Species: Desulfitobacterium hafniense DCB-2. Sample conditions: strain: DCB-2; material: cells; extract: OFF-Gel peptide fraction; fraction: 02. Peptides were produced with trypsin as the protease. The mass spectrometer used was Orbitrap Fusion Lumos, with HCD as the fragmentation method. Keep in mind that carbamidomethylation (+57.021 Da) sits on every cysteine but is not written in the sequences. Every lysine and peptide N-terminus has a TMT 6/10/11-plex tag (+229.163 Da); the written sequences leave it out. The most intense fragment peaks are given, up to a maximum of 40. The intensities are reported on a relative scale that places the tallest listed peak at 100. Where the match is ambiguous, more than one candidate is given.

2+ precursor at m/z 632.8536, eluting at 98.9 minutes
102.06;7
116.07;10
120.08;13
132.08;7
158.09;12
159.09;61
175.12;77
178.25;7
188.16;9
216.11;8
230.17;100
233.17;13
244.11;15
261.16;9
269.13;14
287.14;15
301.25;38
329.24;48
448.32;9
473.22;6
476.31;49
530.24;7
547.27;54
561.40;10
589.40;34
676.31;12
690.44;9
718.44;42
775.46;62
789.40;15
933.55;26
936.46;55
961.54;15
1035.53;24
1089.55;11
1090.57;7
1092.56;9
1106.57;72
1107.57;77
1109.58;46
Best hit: VFLEGWER (99%)
PTMs: only the fixed ones | Molecular formula: C57[13C]4H90N13[15N]O15 | Theoretical neutral mass: 1263.6815 Da | Precursor error: +8.8 ppm | Bond coverage: 7 of 7 | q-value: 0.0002 | Protein: Peptidase U32 (Dhaf_0229, B8G0M8) | Residues: 828-835 | Species: Desulfitobacterium hafniense
Peak annotations: y1 at 175.12 | y4 at 547.27 | y5 at 676.31 | y6 at 789.40 | y7 at 936.46 | b1 at 329.24 | b2 at 476.31 | b3 at 589.40 | b4 at 718.44 | b5 at 775.46 | b6 at 961.54 | y1-17 at 158.09 | y2-17 at 287.14 | y3-17 at 473.22 | y4-17 at 530.24 | a1 at 301.25 | a2 at 448.32 | a3 at 561.40 | a4 at 690.44 | a6 at 933.55 | int GW-28 at 216.11 | int FL-28 at 233.17 | int GW at 244.11 | int FL at 261.16 | E immonium at 102.06 | F immonium at 120.08 | W immonium at 159.09 | tag ion at 230.17